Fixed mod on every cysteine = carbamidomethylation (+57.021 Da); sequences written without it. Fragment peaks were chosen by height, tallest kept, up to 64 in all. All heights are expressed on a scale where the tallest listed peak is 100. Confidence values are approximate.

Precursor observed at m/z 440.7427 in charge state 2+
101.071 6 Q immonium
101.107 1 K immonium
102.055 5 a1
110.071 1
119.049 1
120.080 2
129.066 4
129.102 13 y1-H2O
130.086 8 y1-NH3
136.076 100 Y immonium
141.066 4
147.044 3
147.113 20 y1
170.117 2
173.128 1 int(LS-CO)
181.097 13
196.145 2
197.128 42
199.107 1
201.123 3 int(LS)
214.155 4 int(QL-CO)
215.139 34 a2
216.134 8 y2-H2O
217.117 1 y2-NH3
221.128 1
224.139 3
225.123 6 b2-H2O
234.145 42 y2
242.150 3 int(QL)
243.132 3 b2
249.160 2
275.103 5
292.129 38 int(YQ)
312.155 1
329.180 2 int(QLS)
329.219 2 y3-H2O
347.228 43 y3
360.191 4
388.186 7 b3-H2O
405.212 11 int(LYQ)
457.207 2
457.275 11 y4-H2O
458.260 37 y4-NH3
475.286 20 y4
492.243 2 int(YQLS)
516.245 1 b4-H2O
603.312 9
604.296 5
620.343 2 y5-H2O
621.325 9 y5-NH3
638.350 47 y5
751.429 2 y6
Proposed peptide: ELYQLSK
Probability: 0.99
PTMs: none
Elemental formula: C40H65N9O13
Calculated mass: 879.4702 Da
Bonds covered: 6 of 6
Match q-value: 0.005
Order taken from the database: none

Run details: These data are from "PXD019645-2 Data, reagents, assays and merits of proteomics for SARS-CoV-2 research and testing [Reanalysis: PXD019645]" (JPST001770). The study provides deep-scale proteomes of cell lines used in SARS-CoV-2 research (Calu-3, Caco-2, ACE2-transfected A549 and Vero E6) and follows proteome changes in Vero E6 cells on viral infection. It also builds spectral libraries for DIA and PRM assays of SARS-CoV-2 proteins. Cleaved with trypsin. Instrument of acquisition: Orbitrap Fusion Lumos.